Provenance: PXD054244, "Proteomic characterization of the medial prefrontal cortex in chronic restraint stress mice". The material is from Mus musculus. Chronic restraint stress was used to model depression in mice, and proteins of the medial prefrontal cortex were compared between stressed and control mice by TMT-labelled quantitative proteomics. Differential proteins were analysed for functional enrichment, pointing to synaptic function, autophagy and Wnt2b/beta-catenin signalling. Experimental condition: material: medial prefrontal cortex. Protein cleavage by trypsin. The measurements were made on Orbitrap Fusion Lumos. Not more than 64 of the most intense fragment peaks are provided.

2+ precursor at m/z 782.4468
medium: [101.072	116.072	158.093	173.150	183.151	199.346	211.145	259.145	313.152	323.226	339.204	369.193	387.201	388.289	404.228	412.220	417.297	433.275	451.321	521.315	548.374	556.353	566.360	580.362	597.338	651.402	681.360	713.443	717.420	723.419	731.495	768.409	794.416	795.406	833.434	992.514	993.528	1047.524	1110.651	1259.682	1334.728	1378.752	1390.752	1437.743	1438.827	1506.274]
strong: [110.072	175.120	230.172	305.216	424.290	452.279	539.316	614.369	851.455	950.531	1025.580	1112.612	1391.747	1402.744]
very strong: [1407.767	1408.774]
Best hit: (tmtpro)-FSPSQVPIQTR (confident, 99%)
Chemical formula: C64[13C]7H115N17[15N]2O20
Monoisotopic mass: 1562.8741 Da
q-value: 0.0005
Protein's organism: Mus musculus
Observed mass: 1562.879 Da
Annotation: 101.072 -> imm. Q | 158.093 -> y1-NH3 | 175.120 -> y1 | 259.145 -> y2-NH3 | 305.216 -> whole tag | 313.152 -> internal-PSQ | 339.204 -> internal-PIQ | 387.201 -> y3-NH3 | 404.228 -> y3 | 412.220 -> internal-PSQV | 424.290 -> a1 | 452.279 -> b1 | 521.315 -> b2-H2O | 539.316 -> b2 | 597.338 -> y5-NH3 | 614.369 -> y5 | 713.443 -> y6 | 851.455 -> b5 | 950.531 -> b6 | 1025.580 -> y9 | 1112.612 -> y10